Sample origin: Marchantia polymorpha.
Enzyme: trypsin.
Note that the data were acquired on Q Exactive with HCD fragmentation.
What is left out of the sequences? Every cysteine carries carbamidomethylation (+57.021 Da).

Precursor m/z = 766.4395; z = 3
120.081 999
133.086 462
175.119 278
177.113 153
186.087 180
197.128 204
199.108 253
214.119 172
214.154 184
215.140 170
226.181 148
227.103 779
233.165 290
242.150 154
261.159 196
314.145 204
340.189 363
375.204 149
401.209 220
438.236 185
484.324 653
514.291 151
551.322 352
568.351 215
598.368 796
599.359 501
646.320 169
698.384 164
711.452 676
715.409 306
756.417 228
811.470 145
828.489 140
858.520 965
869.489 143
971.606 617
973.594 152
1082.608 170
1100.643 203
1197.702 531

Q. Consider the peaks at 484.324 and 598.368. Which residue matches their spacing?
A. Here the gap is 114.044, a match for asparagine (N) with its residue mass of 114.043.

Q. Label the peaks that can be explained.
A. 120.081: imm F, 175.119: y1, 197.128: internal PV, 199.108: internal PE-28, 214.119: internal VN, 214.154: a2, 227.103: internal PE, 233.165: internal LF-28, 242.150: b2, 261.159: internal LF, 340.189: internal PEL, 375.204: internal NLF, 438.236: b4-17, 484.324: y4, 551.322: b5-17, 568.351: b5, 598.368: y5, 599.359: y10^2+, 698.384: b6-17, 711.452: y6, 715.409: b6, 811.470: b7-17, 858.520: y7, 971.606: y8, 1082.608: b10-18, 1100.643: y9, 1197.702: y10

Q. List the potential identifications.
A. QLVNLFIASNPELFLNPVIR, confident, 99%

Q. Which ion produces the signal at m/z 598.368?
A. At m/z 598.368 the ion is y5, which denotes the last 5 residues (NPVIR), charge 1+.

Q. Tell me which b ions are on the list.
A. b2, b5 and b6.

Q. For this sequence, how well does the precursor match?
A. Calculated m/z 766.4387 implies an error of +1.0 ppm.

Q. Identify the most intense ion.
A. The annotation at m/z 120.081 is imm F, which stands for the immonium ion of phenylalanine.